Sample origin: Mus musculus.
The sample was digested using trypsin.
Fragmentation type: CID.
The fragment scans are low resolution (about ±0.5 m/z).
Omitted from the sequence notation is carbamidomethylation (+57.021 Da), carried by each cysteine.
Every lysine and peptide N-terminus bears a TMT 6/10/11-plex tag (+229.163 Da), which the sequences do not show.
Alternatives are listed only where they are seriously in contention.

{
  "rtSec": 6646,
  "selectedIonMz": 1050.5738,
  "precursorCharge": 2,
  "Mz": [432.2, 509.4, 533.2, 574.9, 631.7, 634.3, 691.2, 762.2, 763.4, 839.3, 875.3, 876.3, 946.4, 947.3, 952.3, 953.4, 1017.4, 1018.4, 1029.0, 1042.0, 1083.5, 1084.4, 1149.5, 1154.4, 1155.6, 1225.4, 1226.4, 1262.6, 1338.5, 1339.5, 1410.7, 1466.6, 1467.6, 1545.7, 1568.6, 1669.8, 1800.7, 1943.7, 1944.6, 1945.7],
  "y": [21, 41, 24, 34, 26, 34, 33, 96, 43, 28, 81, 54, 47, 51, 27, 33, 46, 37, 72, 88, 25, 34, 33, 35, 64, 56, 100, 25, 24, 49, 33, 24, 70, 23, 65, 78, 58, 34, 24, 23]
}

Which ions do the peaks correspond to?
b(2): 432.2
b(3): 533.2
b(4): 634.3
b(5): 691.2
b(6): 762.2
b(6) M+1: 763.4
y(7): 839.3
b(7): 875.3
b(7) M+1: 876.3
b(8): 946.4
y(8): 952.3
b(9): 1017.4
b(9) M+1: 1018.4
y(9): 1083.5
y(10): 1154.4
y(11): 1225.4
y(12): 1338.5
y(14): 1466.6
b(14)-NH3: 1545.7

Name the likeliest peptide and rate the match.
AMTTGAIAAMLSTILYSR
How sure: 99%

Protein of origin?
Proteasome subunit beta type-1 (Psmb1, O09061), residues 109 to 126.

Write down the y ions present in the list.
y7, y8, y9, y10, y11, y12 and y14.